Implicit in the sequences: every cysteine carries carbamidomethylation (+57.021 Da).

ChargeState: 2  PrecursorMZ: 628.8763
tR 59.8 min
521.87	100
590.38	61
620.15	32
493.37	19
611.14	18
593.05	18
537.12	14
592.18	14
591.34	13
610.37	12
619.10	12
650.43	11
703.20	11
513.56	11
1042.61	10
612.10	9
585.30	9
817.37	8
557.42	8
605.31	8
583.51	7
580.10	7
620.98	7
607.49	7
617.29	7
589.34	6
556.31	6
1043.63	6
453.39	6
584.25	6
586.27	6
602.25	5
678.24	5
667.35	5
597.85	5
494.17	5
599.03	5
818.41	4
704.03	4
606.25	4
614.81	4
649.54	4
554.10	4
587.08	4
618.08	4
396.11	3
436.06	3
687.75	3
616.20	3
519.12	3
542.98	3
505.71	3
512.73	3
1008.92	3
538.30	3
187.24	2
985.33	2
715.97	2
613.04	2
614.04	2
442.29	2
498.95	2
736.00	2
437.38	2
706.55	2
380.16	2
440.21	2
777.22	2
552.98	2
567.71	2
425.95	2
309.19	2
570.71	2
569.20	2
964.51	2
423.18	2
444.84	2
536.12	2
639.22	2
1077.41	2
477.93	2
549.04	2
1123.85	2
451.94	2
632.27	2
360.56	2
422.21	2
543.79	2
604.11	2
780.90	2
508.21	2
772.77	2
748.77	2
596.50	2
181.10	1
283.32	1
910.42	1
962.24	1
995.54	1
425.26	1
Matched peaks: 380.16 (y3 +AQR(+6)); 493.37 (y4 +L); 590.38 (y5 +P); 703.20 (y6 +L); 817.37 (y7 +N); 1042.61 (y10 +GPA); 521.87 (y10^2); 440.21 (b5); 667.35 (b7 +NL); 537.12 (b6-NH3); 650.43 (b7-NH3); 187.24 (a2); 620.15 (precursor-H2O^2); 538.30 (b6-NH3 isotope); 591.34 (y5 isotope); 704.03 (y6 isotope); 818.41 (y7 isotope); 1043.63 (y10 isotope)
Sequence: TLGPANLPLAQR(+6) (very high, 99%)
Calculated mass: 1255.7344 Da | Precursor mass error: +2.9 ppm | Share of listed intensity explained: 48% | Cleavages seen: 6 of 11 | Protein match: Angiotensin-converting enzyme (Ace, P09470) | Protein positions: 131-142 | Taxon: Mus musculus | Precursor neutral mass: 1255.738 Da | Residues whose order the peaks leave open: T1-L2, G3-A5, A10-R12

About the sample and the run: The biological source of the sample is Mus musculus. Conditions of this sample: strain: TtT/GF; material: cultured cells; silac mix: vehicle (light) and SB431542 TGFβ receptor I inhibitor (heavy); fraction: fraction 19. The protease used was trypsin. Recorded on LTQ Orbitrap. Low-resolution MS/MS; allow 0.5 m/z on fragment masses.